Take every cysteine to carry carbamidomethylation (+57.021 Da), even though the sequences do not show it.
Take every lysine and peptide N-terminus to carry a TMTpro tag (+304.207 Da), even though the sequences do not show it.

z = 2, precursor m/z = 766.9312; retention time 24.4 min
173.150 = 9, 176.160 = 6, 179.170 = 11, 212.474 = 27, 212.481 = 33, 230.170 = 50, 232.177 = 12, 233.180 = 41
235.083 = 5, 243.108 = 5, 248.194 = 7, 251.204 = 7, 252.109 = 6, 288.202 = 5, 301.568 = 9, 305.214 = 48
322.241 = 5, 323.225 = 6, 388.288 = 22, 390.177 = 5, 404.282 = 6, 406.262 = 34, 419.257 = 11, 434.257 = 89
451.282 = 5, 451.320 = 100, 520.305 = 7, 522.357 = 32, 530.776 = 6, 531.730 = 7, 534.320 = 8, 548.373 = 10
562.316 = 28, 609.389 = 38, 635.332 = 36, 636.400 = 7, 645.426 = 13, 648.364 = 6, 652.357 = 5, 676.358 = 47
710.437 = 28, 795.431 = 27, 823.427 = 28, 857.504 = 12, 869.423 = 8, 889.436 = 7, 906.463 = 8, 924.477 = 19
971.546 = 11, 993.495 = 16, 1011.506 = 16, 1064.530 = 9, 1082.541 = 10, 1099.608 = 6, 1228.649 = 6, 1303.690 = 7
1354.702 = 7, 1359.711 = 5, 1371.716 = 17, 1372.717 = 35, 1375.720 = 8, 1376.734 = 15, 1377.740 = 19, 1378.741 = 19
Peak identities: 243.11 is internal QN | 305.21 is tag ion | 390.18 is internal QNF | 406.26 is a1+ | 434.26 is b1+ | 451.32 is y1+ | 522.36 is y2+ | 534.32 is a2+ | 562.32 is b2+ | 609.39 is y3+ | 648.36 is a3+ | 676.36 is b3+ | 710.44 is y4+ | 795.43 is a4+ | 823.43 is b4+ | 857.50 is y5+ | 906.46 is b5-H2O+ | 924.48 is b5+ | 971.55 is y6+ | 993.50 is b6-H2O+ | 1011.51 is b6+ | 1064.53 is b7-H2O+ | 1082.54 is b7+ | 1099.61 is y7+
Potential peptides: {"EQNFTSAK": "secure"}
Modified residues: only the fixed ones | Molecular formula: C55[13C]14H111N13[15N]4O21 | Calculated mass: 1531.8492 Da | Precursor mass error: -0.9 ppm | Cleavages seen: 7 of 7 | Protein match: Leukocyte surface antigen CD47 (Cd47, P97829) | Neutral mass: 1531.848 Da

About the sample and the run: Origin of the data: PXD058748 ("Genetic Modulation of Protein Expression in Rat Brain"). Sample organism: Rattus norvegicus. The protease here was trypsin. MS2 spectra: HCD, acquired on Orbitrap Fusion.